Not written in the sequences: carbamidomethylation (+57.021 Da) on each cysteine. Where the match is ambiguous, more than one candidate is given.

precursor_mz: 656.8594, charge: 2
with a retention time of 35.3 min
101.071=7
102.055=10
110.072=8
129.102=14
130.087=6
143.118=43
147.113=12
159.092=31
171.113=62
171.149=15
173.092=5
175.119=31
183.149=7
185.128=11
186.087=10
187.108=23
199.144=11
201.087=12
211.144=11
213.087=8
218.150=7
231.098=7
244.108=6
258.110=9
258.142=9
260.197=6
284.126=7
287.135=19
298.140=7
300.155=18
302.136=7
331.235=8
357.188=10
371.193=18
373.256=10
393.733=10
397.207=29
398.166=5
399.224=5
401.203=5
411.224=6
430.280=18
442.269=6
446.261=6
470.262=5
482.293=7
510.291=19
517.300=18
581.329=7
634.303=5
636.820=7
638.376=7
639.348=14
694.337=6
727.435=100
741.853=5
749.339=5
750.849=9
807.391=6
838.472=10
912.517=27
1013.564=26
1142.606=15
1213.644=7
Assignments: y1+ = 147.113, y2+ = 218.150, y3+ = 331.235, y5+ = 517.300, y7+ = 727.435, y9+ = 912.517, y10+ = 1013.564, y11+ = 1142.606, y12+ = 1213.644, b2+ = 171.113, b3+ = 300.155, b4+ = 401.203, y1-H2O+ = 129.102, y1-NH3+ = 130.087, y4-H2O+ = 442.269, y8-NH3+ = 838.472, a2+ = 143.118, int. AE-CO = 173.092, int. PL-CO = 183.149, int. LA = 185.128, int. GQ = 186.087, int. AE = 201.087, int. PL = 211.144, int. ET-H2O = 213.087, int. ET = 231.098, int. AET-H2O = 284.126, int. TGQ = 287.135, int. AET = 302.136, int. GELA = 371.193, int. PLGE = 397.207, int. PLGEL = 510.291, int. PLGELA = 581.329, Imm-Q = 101.071, Imm-E = 102.055
Match: VAETGQPLGELAK [near certain]
Modified residues: none | Calculated monoisotopic mass: 1311.7034 Da | Bonds covered: 9 of 12 | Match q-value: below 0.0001 | Observed mass: 1311.704 Da

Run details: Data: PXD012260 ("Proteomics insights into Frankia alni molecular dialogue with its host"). Source organism: Frankia alni ACN14a. Recorded for this sample: strain: ACN14a. Protein cleavage by trypsin. Instrument for these spectra: Q Exactive.